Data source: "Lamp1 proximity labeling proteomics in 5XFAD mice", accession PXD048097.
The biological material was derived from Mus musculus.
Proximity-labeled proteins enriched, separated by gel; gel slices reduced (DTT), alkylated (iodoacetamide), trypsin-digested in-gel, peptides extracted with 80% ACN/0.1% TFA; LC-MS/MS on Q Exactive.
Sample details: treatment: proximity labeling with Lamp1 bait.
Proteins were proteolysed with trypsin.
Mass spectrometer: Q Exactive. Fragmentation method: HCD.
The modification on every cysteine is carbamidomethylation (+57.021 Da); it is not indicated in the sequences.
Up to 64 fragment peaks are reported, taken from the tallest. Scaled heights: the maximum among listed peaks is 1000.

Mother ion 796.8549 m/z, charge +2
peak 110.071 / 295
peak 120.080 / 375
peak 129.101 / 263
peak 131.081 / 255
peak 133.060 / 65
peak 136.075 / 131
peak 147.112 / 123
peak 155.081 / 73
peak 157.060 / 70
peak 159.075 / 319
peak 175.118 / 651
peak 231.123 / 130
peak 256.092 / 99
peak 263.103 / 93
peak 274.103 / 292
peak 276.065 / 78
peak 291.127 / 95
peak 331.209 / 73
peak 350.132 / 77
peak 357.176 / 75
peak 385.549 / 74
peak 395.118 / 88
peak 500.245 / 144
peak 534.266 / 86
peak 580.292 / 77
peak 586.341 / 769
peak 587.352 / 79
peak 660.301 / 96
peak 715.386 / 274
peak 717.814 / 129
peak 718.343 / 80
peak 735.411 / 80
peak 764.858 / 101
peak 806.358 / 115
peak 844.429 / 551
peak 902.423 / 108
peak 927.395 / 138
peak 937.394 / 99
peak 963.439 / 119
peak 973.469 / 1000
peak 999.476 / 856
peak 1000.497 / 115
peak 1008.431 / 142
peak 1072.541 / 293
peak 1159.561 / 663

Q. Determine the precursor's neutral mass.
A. In daltons, 1591.695, from (m/z − 1.00728) × 2.

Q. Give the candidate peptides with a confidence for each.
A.
  SADCSVEEEPWKR - 0.99

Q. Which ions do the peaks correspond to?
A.
- 175.118: y1
- 586.341: y4
- 715.386: y5
- 844.429: y6
- 973.469: y7
- 1072.541: y8
- 1159.561: y9
- 580.292: y9++
- 660.301: y10++
- 717.814: y11++
- 159.075: b2
- 274.103: b3
- 256.092: b3-H2O
- 131.081: a2
- 276.065: internal-DC

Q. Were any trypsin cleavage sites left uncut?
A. 1 in total, after K12.

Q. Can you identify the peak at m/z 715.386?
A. That's y5 at m/z 715.386, in other words the last 5 residues (EPWKR), charge 1+.

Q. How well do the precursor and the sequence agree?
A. Error +1.0 ppm vs. calculated m/z 796.8541.

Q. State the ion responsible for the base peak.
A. m/z: 973.469 | Ion: y7 | Description: the last 7 residues (EEEPWKR), charge 1+